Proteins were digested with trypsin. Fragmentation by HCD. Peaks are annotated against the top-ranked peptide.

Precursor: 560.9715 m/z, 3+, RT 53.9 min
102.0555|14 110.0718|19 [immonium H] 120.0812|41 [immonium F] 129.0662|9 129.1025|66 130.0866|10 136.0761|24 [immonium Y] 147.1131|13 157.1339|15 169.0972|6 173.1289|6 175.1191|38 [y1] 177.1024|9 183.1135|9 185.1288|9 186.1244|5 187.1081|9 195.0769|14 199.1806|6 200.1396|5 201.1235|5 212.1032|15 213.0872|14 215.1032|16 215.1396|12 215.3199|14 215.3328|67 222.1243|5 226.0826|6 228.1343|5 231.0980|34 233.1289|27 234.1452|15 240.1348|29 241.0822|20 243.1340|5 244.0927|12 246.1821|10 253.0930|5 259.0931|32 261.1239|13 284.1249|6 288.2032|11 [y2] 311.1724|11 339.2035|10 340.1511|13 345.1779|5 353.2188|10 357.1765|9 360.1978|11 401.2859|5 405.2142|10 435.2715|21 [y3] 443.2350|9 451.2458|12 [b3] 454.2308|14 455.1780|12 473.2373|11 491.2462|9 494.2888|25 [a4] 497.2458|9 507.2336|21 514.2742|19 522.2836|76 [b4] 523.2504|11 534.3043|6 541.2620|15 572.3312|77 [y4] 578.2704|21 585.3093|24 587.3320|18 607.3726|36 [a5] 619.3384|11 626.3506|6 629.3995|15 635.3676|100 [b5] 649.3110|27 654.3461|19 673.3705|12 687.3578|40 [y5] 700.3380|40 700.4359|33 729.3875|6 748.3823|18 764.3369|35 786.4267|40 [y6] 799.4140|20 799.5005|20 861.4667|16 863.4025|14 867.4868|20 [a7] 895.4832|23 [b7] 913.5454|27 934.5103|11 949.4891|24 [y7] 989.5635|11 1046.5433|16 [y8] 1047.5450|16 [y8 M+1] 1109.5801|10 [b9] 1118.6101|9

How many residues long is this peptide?
13 residues long.

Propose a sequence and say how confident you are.
RFFALPYVDHFLR [almost certain]

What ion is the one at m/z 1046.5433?
At m/z 1046.5433 the ion is y8, which denotes the last 8 residues (PYVDHFLR), charge 1+.

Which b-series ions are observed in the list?
b3, b4, b5, b7 and b9.

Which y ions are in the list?
y1, y2, y3, y4, y5, y6, y7 and y8.